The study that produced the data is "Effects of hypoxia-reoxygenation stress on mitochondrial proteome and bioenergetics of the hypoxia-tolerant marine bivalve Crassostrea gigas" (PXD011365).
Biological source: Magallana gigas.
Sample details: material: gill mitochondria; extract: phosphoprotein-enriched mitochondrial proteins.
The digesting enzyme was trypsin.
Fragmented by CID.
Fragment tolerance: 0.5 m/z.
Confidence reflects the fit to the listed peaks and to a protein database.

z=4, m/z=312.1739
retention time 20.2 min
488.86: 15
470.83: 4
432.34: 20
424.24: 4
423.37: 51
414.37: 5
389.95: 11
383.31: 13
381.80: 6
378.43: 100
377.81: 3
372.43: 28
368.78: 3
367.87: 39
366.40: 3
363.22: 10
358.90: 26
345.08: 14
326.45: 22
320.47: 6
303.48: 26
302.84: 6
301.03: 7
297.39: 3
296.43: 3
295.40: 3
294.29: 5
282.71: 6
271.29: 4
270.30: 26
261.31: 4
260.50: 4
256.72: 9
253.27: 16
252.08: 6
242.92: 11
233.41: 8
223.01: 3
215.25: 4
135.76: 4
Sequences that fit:
  LRIEEC[+57.0215]AAKR - high, 99%
Modifications: carbamidomethylation on C6; Molecular formula: C51H92N18O16S; Monoisotopic mass: 1244.6659 Da; Precursor mass error: +0.4 ppm; Intensity explained: 67%; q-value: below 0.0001; Precursor neutral mass: 1244.666 Da
Interpreted peaks:
488.86: 15 <y8++>
470.83: 4 <?>
432.34: 20 <y7++>
424.24: 4 <?>
423.37: 51 <y7-H2O++>
414.37: 5 <?>
389.95: 11 <?>
383.31: 13 <b3>
381.80: 6 <?>
378.43: 100 <y9+++>
377.81: 3 <?>
372.43: 28 <?>
368.78: 3 <?>
367.87: 39 <y6++>
366.40: 3 <?>
363.22: 10 <?>
358.90: 26 <y6-H2O++>
345.08: 14 <?>
326.45: 22 <y8+++>
320.47: 6 <?>
303.48: 26 <y5++ or y2>
302.84: 6 <?>
301.03: 7 <?>
297.39: 3 <?>
296.43: 3 <?>
295.40: 3 <?>
294.29: 5 <?>
282.71: 6 <?>
271.29: 4 <?>
270.30: 26 <b2>
261.31: 4 <?>
260.50: 4 <?>
256.72: 9 <b4++>
253.27: 16 <b2-NH3>
252.08: 6 <?>
242.92: 11 <?>
233.41: 8 <?>
223.01: 3 <?>
215.25: 4 <?>
135.76: 4 <?>